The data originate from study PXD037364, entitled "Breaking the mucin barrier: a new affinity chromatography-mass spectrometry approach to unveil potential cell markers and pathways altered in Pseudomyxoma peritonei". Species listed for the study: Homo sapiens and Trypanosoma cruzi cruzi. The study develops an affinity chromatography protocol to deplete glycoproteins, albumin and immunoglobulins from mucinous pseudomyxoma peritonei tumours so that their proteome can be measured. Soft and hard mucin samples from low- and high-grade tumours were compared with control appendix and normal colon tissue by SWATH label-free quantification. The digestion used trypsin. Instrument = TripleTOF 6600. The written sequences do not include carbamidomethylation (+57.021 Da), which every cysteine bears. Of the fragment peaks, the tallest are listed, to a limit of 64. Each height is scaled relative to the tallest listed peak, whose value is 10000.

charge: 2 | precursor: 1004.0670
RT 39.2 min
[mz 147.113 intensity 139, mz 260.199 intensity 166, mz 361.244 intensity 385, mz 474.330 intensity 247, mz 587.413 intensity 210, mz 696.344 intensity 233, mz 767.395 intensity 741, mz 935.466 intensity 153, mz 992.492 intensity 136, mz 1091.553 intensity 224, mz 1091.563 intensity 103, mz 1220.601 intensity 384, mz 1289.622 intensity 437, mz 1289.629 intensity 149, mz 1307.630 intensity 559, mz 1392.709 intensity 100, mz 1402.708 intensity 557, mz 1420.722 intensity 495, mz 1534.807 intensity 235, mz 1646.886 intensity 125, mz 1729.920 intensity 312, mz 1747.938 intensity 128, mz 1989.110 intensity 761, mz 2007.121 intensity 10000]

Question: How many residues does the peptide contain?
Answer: Length: 20 residues.

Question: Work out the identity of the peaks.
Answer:
147.113: y1+
260.199: y2+
361.244: y3+
474.330: y4+
587.413: y5+
696.344: b7+
935.466: b10+
992.492: b11+
1091.563: b12+
1220.601: b13+
1289.622: b14-H2O+
1307.630: b14+
1402.708: b15-H2O+
1420.722: b15+
1646.886: b17+
1729.920: b18-H2O+
1747.938: b18+
2007.121: precursor+

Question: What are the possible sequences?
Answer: RGPGQAEAPAGVESILLTIK
How sure: 0.99

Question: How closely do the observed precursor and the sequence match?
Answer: The computed m/z is 1004.0653; the error is therefore +1.7 ppm.

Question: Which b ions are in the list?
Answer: b7, b10, b11, b12, b13, b14, b15, b17 and b18.

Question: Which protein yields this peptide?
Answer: Mucin-2 (MUC2, Q02817, Homo sapiens), residues 80 to 99.